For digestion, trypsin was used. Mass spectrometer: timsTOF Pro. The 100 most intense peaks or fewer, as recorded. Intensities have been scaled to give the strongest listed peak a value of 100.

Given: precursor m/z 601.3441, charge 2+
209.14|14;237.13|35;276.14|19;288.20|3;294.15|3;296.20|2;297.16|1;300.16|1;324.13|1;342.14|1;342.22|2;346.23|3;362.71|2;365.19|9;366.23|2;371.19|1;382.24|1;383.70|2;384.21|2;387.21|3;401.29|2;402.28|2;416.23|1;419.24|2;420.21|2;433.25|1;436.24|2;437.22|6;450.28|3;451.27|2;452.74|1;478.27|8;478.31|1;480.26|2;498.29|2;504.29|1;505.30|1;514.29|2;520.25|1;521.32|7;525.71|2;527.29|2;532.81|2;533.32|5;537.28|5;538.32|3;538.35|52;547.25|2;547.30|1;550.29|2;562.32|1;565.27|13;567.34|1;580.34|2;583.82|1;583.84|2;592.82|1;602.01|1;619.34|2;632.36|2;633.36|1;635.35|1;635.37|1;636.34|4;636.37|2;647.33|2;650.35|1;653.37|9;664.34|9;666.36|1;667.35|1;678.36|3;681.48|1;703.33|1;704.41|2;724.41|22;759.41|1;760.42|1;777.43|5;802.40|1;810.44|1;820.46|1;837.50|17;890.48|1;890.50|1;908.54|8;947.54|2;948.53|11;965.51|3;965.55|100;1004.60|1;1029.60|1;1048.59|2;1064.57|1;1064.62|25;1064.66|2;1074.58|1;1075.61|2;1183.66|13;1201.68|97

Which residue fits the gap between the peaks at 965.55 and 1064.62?
Here the gap is 99.07, a match for valine (V) with its residue mass of 99.07.

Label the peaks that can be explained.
{"288.20": "y(2)", "401.29": "y(3)", "538.35": "y(4)", "653.37": "y(5)", "724.41": "y(6)", "362.71": "y(6)^2", "837.50": "y(7)", "419.24": "y(7)^2", "908.54": "y(8)", "965.55": "y(9)", "1064.62": "y(10)", "532.81": "y(10)^2", "237.13": "b(2)", "294.15": "b(3)", "365.19": "b(4)", "478.27": "b(5)", "664.34": "b(7)", "514.29": "b(10)^2", "521.32": "y(4)-NH3", "635.35": "y(5)-H2O", "636.34": "y(5)-NH3", "820.46": "y(7)-NH3", "890.50": "y(8)-H2O", "947.54": "y(9)-H2O", "948.53": "y(9)-NH3", "276.14": "b(3)-H2O", "209.14": "a(2)", "450.28": "a(5)", "1201.68": "parent", "300.16": "internal-LAD", "371.19": "internal-ALAD", "437.22": "internal-LADH"}

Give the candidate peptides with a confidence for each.
HVGALADHILR - 99%

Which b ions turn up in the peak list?
b2, b3, b4, b5, b7 and b10.

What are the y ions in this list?
y2, y3, y4, y5, y6, y7, y8, y9 and y10.